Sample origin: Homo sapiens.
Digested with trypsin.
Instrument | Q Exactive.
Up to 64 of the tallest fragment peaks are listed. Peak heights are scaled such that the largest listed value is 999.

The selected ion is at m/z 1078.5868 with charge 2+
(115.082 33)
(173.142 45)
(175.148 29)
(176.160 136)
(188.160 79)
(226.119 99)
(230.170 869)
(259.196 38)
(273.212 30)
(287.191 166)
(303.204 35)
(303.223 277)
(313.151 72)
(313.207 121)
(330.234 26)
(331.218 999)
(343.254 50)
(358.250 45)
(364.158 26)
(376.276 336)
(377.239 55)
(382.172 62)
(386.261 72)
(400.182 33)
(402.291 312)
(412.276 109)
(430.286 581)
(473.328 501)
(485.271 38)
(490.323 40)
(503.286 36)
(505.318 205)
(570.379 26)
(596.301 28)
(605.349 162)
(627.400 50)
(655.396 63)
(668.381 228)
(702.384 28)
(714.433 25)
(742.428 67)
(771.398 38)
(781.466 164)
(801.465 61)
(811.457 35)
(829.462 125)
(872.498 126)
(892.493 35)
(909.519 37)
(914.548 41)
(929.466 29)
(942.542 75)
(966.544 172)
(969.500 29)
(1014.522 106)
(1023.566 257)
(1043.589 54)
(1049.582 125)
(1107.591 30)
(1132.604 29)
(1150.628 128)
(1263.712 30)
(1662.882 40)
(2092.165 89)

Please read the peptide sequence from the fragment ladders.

Converting the precursor at m/z 1078.5868 (2+) to neutral mass gives 2155.159 Da.

y series (read from the C-terminus; start 19.018, water plus a proton):
y1 376.276: +357.258 = K(+229.16)
y2 505.318: +129.042 = E
y3 668.381: +163.063 = Y
y4 781.466: +113.085 = L/I
y5 909.519: +128.053 = Q
y6 966.544: +57.025 = G
MH+ - last y ion: 1189.62 = an open gap

b series, N-terminal residue first, counted from a proton (1.007):
b1 331.218: +330.211 = T with the terminal +229.16
b2 430.286: +99.068 = V
b4 655.396: +225.110 = possibly P + Q (order not shown)
b5 742.428: +87.032 = S
b6 829.462: +87.034 = S
b7 942.542: +113.080 = L/I
b8 1043.589: +101.047 = T

Between the cleavages of b 1043.589 and y 966.544, by the precursor mass: 147.04 = M(+15.99)

These steps get as far as [TMT6plex]-TV(225.110 Da)SSLTM[Oxidation]GQLYEK[TMT6plex], leaving the gaps open. L stands for leucine or isoleucine, which have the same mass.

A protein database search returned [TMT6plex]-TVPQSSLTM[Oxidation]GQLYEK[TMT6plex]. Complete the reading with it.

225.110: PQ, 225.111 by calculation
The peptide's calculated mass is 2155.160 Da.

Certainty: 0.99
What each peak is: 226.119: int(PQ) | 230.170: tag ion | 303.223: a1 | 313.151: int(PQS) | 331.218: b1 | 376.276: y1 | 400.182: int(PQSS) | 402.291: a2 | 412.276: b2-H2O | 430.286: b2 | 505.318: y2 | 627.400: a4 | 655.396: b4 | 668.381: y3 | 714.433: a5 | 742.428: b5 | 781.466: y4 | 801.465: a6 | 811.457: b6-H2O | 829.462: b6 | 892.493: y5-NH3 | 909.519: y5 | 914.548: a7 | 942.542: b7 | 966.544: y6 | 1043.589: b8 | 1049.582: y7-CH4SO | 1150.628: y8-CH4SO | 1263.712: y9-CH4SO | 1662.882: y13-CH4SO